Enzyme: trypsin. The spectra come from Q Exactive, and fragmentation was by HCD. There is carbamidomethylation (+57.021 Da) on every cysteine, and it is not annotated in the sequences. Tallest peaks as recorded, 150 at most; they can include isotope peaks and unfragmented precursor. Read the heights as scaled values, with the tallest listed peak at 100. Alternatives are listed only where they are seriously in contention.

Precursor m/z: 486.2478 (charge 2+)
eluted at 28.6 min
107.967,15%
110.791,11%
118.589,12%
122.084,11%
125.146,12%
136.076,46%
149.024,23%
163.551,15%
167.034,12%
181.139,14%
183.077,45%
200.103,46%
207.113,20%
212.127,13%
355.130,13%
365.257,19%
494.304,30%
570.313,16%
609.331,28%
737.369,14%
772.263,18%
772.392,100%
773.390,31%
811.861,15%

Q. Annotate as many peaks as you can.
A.
  136.076 immonium Y
  181.139 y1+
  183.077 b2-NH3+
  200.103 b2+
  365.257 y3+
  494.304 y4+
  609.331 y5+
  772.392 y6+
  773.390 y6+ M+1

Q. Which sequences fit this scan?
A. AQYDELAR[+6.0201]
Estimated confidence: almost certain, 99%
Other candidates: none

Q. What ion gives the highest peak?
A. The ion y6+ gives the peak at m/z 772.392; it corresponds to the last 6 residues (YDELAR), charge 1+.